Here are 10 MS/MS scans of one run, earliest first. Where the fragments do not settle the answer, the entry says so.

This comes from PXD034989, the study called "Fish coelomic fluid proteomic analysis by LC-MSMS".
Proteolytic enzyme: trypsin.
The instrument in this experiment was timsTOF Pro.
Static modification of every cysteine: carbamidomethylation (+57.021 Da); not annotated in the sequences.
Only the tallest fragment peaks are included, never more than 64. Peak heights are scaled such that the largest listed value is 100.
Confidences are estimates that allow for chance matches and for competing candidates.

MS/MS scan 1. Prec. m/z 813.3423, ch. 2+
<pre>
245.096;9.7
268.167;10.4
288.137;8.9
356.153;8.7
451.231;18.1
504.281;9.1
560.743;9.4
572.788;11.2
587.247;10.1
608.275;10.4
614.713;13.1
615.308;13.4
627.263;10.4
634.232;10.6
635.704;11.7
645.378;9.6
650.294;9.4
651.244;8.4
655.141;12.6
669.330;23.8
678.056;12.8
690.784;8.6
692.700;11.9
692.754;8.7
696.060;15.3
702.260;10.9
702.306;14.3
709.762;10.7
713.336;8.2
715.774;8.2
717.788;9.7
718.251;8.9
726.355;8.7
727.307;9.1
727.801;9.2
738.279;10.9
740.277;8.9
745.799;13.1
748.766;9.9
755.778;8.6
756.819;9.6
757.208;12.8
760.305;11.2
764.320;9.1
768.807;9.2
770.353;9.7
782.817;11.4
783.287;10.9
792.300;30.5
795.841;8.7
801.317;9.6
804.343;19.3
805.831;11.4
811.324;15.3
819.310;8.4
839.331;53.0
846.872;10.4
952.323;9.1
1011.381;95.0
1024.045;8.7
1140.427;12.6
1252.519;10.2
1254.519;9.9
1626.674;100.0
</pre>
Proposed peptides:
  TANSLQGDTSDNSCR (prob. 90%)
Annotated peaks: y5 651.244 | y6 738.279 | y7 839.331 | y9 1011.381 | y11 1252.519 | y13^2+ 727.307 | b6 615.308 | y5-NH3 634.232 | b4-H2O 356.153 | p-H2O^2+ 804.343

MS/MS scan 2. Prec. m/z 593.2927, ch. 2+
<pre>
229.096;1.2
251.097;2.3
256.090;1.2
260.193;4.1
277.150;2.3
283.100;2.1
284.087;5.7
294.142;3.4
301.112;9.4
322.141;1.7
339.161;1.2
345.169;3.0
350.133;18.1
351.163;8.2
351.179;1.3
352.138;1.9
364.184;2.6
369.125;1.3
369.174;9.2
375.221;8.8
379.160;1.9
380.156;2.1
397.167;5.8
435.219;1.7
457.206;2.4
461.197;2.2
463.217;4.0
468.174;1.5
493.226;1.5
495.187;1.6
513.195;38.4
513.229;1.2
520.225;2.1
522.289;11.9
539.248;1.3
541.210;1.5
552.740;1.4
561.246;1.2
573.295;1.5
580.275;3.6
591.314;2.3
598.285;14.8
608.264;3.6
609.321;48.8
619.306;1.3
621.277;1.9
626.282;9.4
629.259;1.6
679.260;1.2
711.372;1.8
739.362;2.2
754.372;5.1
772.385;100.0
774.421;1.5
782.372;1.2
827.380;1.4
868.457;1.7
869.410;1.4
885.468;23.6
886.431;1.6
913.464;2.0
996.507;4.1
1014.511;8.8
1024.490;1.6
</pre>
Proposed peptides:
  GNEIYSFDIK (prob. 99%)
Annotated peaks: y2 260.193 | y3 375.221 | y4 522.289 | y5 609.321 | y6 772.385 | y7 885.468 | y8 1014.511 | b3 301.112 | y5-H2O 591.314 | y6-H2O 754.372 | y8-H2O 996.507 | b3-H2O 283.100 | b3-NH3 284.087 | b4-NH3 397.167 | int. SFD 350.133 | int. IYS 364.184 | int. SFDI 463.217 | int. EIYS 493.226 | int. YSFD 513.195

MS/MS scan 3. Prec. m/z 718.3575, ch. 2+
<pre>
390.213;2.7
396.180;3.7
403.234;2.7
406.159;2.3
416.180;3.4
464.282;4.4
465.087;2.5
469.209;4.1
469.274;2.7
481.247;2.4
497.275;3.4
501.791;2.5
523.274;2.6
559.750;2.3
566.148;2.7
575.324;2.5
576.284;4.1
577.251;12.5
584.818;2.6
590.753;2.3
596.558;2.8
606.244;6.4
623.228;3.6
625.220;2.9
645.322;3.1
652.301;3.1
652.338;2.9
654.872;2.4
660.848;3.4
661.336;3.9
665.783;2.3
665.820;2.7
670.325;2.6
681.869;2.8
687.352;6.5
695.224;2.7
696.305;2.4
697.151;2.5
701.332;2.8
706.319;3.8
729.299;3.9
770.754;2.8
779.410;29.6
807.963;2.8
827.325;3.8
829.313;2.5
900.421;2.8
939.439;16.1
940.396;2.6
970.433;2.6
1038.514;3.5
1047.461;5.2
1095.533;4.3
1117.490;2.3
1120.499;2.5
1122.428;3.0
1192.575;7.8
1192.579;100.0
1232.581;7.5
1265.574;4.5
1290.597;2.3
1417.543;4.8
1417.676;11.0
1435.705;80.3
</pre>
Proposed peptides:
  DKPGVCPMSFLGK (prob. 99%)
Annotated peaks: y4 464.282 | y7 779.410 | y7^2+ 390.213 | y8 939.439 | y9 1038.514 | y10 1095.533 | y11 1192.579 | y12^2+ 660.848 | b5 497.275 | b11 1232.581 | y12-NH3^2+ 652.338 | a5 469.274 | p 1435.705 | int. PMSFL 576.284

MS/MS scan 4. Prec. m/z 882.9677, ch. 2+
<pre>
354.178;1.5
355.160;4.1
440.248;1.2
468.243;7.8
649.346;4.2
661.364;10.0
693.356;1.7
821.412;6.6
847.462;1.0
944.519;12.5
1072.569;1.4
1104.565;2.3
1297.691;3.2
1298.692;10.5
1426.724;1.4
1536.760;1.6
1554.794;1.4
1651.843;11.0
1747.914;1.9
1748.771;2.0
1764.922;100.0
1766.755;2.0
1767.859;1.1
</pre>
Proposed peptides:
  LPQEPQQPSVPFELR (prob. 99%)
Annotated peaks: y5 661.364 | y7 847.462 | y8 944.519 | y9 1072.569 | y11 1297.691 | y11^2+ 649.346 | y12 1426.724 | y13 1554.794 | y14 1651.843 | b4 468.243 | b6 693.356 | b7 821.412 | b10 1104.565 | y13-H2O 1536.760 | a4 440.248 | p 1764.922 | int. PQQ 354.178 | int. PQE 355.160

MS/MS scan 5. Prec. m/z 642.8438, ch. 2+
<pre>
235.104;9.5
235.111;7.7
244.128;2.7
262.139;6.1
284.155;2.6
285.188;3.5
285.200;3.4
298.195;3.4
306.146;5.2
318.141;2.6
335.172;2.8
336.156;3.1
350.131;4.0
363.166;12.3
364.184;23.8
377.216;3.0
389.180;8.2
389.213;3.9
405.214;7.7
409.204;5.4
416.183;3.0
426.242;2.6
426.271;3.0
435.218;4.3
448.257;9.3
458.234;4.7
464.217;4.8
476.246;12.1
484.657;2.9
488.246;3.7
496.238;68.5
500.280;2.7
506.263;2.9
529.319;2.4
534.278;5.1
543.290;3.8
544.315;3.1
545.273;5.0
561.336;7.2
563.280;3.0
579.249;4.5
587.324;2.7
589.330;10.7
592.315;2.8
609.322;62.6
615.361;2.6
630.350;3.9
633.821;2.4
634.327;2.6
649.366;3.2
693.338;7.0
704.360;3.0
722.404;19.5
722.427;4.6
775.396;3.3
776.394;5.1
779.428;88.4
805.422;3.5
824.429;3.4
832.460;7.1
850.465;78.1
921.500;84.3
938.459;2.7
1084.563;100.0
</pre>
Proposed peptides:
  TVYAAGILSFDK (prob. 99%)
Annotated peaks: y2 262.139 | y3 409.204 | y4 496.238 | y5 609.322 | y6 722.404 | y7 779.428 | y8 850.465 | y9 921.500 | y10 1084.563 | y11^2+ 592.315 | b3 364.184 | b4 435.218 | b5 506.263 | b6 563.280 | y2-H2O 244.128 | y8-H2O 832.460 | y10-NH3^2+ 534.278 | b5-H2O 488.246 | b6-H2O 545.273 | p-NH3^2+ 634.327 | int. YAA 306.146 | int. SFD 350.131 | int. YAAG 363.166 | int. VYAA 405.214

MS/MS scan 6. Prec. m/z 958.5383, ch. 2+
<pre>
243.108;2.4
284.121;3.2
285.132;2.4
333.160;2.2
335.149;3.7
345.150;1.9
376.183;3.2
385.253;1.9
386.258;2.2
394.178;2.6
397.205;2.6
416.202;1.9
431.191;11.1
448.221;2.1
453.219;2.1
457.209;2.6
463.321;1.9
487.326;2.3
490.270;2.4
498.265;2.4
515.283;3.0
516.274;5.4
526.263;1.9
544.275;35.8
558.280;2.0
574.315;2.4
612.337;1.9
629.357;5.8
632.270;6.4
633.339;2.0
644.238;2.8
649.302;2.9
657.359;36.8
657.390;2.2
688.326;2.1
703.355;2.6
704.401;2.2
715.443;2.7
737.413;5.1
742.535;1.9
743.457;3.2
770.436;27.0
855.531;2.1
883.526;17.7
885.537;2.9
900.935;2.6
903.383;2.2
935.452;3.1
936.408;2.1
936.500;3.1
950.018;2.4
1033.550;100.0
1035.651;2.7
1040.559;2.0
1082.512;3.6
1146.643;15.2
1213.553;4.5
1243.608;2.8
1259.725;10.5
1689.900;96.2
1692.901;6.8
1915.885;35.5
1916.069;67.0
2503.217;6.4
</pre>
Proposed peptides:
  LIPADFLIPAQSQHPIR (prob. 90%)
Annotated peaks: y3 385.253 | y6 737.413 | y8 936.500 | y9 1033.550 | y10 1146.643 | y11 1259.725 | y15 1689.900 | b6 657.359 | b7 770.436 | b8 883.526 | y5-NH3 633.339 | a8 855.531 | p-NH3^2+ 950.018 | p 1916.069 | int. PAD 284.121 | int. DFL 376.183 | int. IPAD 397.205 | int. PADF 431.191 | int. PADFL 544.275 | int. PAQSQH 649.302

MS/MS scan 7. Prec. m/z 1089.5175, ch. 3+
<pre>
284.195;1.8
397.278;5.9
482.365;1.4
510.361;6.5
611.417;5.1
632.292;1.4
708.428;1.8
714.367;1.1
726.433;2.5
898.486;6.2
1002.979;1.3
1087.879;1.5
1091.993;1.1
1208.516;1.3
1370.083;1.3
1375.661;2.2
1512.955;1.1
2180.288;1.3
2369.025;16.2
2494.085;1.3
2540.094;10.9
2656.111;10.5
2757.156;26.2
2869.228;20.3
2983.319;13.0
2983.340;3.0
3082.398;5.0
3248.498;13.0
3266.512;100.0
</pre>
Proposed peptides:
  ALVIITDGDPSDNDDHNVLNTCDEQNILR (prob. 90%)
Annotated peaks: y11 1375.661 | y20 2369.025 | y23 2656.111 | y24 2757.156 | y26 2983.340 | y27 3082.398 | b3 284.195 | b4 397.278 | b5 510.361 | b6 611.417 | b7 726.433 | b9 898.486 | b19^2+ 1002.979 | y24-H2O^2+ 1370.083 | b7-H2O 708.428 | p 3266.512

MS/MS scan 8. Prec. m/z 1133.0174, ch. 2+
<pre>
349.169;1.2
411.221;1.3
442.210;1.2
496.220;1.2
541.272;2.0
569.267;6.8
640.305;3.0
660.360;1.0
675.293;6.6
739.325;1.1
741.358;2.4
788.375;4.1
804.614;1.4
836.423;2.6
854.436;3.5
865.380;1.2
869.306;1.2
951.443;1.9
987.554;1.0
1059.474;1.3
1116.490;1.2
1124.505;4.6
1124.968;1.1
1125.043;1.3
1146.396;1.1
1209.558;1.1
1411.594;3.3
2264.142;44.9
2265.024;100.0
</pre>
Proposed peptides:
  GPEWVATLSDGNSYIYYSDK (prob. 90%)
Annotated peaks: y3 349.169 | y5 675.293 | y6 788.375 | y7 951.443 | y12 1411.594 | b5 569.267 | b6 640.305 | b7 741.358 | b8 854.436 | b8-H2O 836.423 | a5 541.272 | p-NH3^2+ 1124.505 | p 2265.024

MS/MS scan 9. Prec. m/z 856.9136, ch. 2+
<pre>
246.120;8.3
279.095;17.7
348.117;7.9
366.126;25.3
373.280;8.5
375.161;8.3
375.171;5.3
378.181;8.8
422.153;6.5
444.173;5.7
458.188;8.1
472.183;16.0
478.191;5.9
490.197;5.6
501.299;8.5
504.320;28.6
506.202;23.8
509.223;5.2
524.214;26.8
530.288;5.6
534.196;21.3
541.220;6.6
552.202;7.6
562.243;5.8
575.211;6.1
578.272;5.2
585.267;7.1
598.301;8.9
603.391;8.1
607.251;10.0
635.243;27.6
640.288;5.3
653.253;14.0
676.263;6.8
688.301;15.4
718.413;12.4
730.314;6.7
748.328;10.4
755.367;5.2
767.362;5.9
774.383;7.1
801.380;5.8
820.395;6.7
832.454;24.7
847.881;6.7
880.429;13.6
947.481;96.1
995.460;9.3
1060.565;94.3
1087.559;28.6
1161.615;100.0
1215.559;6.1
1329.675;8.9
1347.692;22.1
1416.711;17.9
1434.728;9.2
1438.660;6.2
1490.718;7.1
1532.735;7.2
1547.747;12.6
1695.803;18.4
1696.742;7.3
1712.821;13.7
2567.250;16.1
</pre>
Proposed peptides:
  YDSWTIDNDVMLIK (prob. 99%)
Annotated peaks: y3 373.280 | y4 504.320 | y5 603.391 | y6 718.413 | y7 832.454 | y8 947.481 | y9 1060.565 | y10 1161.615 | y11 1347.692 | y12 1434.728 | b2 279.095 | b3 366.126 | b4 552.202 | b5 653.253 | y11-H2O 1329.675 | y12-H2O 1416.711 | y13-NH3 1532.735 | b3-H2O 348.117 | b4-H2O 534.196 | b5-H2O 635.243 | b6-H2O 748.328 | a4 524.214 | p 1712.821 | int. SWT 375.161 | int. DNDV 444.173 | int. IDND 458.188

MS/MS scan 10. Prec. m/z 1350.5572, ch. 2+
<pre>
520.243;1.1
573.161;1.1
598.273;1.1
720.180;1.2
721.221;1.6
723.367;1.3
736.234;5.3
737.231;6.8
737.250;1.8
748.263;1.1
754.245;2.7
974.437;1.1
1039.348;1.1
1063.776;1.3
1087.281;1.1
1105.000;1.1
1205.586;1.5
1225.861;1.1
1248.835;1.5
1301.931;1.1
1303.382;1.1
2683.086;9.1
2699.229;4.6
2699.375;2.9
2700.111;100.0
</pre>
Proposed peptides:
  DCNNSYPGMITNTMFCAGYLEGGK (prob. 60%)
Annotated peaks: y7 723.367 | b6 754.245 | b9 1039.348 | b6-H2O 736.234 | b6-NH3 737.231 | p 2700.111